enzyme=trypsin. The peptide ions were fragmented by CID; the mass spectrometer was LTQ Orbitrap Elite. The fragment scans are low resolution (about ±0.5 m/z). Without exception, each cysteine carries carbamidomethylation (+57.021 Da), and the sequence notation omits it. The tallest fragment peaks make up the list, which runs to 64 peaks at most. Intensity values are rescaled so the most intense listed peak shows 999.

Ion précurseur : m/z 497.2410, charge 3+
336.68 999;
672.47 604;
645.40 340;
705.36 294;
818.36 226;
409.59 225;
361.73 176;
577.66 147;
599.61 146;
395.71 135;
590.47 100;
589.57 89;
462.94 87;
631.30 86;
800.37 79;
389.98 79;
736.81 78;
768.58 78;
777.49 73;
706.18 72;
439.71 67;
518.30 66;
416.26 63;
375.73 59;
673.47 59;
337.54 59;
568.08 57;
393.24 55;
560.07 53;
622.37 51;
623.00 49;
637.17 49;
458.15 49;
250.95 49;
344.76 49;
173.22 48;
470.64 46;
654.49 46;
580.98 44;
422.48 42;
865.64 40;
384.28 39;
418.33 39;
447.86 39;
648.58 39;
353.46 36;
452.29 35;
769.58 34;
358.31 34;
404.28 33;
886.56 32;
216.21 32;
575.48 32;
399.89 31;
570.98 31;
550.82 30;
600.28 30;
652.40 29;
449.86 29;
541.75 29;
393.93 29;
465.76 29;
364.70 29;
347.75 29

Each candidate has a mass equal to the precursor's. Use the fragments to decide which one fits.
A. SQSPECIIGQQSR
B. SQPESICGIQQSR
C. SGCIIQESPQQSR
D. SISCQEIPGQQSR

SISCQEIPGQQSR, labeled D.

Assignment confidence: confident
Fragment assignments: 518.30 [y4]; 672.47 [y6]; 336.68 [y6++]; 393.24 [y7++]; 645.40 [y11++]; 705.36 [b6]; 818.36 [b7]; 409.59 [b7++]; 550.82 [b10++]; 800.37 [b7-H2O]; 173.22 [a2]; 673.47 [y6 13C]; 706.18 [b6 13C]